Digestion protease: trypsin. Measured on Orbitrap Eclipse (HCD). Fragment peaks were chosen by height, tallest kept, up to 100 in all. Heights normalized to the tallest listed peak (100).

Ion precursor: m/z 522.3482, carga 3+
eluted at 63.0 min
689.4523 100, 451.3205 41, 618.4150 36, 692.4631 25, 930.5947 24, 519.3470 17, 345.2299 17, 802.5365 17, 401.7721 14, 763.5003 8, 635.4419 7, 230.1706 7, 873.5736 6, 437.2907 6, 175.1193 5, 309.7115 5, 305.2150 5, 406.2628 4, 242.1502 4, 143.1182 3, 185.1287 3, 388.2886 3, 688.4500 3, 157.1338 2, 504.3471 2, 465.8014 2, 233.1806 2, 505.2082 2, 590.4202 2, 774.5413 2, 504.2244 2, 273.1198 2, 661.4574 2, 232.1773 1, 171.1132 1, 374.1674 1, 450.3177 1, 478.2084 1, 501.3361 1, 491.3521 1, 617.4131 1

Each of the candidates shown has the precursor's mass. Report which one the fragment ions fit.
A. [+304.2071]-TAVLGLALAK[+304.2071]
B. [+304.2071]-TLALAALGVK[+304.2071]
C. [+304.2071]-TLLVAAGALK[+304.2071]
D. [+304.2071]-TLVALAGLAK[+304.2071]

Answer: D
Number of matched b and y ions: 5 for A, 3 for B, 9 for C and 11 for D.

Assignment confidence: 99%
Peak identities: 143.1182 is internal-VA-CO | 157.1338 is internal-AL-CO | 171.1132 is internal-VA | 185.1287 is internal-AL | 242.1502 is internal-LAG | 305.2150 is tag ion | 309.7115 is y3-NH3 2+ | 406.2628 is b1 | 451.3205 is y1 | 465.8014 is y7-NH3 2+ | 491.3521 is a2 | 501.3361 is b2-H2O | 504.3471 is y2-H2O | 519.3470 is b2 | 590.4202 is a3 | 618.4150 is b3 | 635.4419 is y3 | 661.4574 is a4 | 689.4523 is b4 | 692.4631 is y4 | 763.5003 is y5 | 774.5413 is a5 | 802.5365 is b5 | 873.5736 is b6 | 930.5947 is b7